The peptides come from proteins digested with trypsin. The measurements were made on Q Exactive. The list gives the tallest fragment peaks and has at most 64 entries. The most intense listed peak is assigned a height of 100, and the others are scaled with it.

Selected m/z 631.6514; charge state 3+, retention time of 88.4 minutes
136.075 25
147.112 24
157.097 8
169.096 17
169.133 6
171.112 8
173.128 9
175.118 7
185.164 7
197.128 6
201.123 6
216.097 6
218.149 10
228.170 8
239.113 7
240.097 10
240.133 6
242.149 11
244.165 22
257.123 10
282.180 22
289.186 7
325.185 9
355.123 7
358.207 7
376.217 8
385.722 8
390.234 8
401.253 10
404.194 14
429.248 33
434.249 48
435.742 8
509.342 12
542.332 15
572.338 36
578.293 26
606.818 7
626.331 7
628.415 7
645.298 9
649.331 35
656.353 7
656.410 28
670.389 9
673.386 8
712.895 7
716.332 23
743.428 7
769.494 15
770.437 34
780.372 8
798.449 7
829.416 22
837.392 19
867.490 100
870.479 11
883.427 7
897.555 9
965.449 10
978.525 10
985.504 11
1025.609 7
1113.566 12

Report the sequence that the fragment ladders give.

The precursor appears at m/z 631.6514 with charge 3+; its neutral mass is 1891.932 Da.

y ladder as read from the C-terminus, with water plus a proton (19.018) as the base:
y1 147.112: +128.094 = K
y2 218.149: +71.037 = A
y3 289.186: +71.037 = A
y4 390.234: +101.048 = T
y6 578.293: +188.059 = a gap that could be G + M
y7 649.331: +71.038 = A
y8 780.372: +131.041 = M
y9 837.392: +57.020 = G
y? 965.449: +128.057 = a gap that could be Q, or A + G
Remainder from the last y ion to MH+: 927.49 = residues left unassigned

In the b series, reading runs from the N-terminus and begins at a proton (1.007):
b? 645.298: +644.291 = residues left unassigned
b? 716.332: +71.034 = A
b? 829.416: +113.084 = L/I
b? 985.504: +156.088 = a gap that could be R, or G + V
b? 1113.566: +128.062 = a gap that could be Q, or A + G

The complement of y 965.449 lies 99.08 from b 829.416: V
The complement of y 965.449 lies 57.01 from b 985.504: G
The complement of y 837.392 lies 71.05 from b 985.504: A

Result: [644.291]ALVGAGMA[188.059]TAAK, incomplete where a mass is shown. L stands for leucine or isoleucine, which have the same mass.

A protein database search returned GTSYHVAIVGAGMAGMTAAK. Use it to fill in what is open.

GTSYHV accounts for the 644.291 gap (calc. 644.292).
GM accounts for the 188.059 gap (calc. 188.062).
The peptide's calculated mass is 1891.928 Da.

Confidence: near certain, 99%
Marked peaks: 649.331: y7 | 578.293: y6 | 136.075: Y immonium | 147.112: y1 | 716.332: b7 | 829.416: b8 | 837.392: y9 | 1113.566: b12 | 985.504: b10 | 965.449: y11 | 218.149: y2 | 645.298: b6 | 390.234: y4 | 780.372: y8 | 289.186: y3 | 201.123: y2-NH3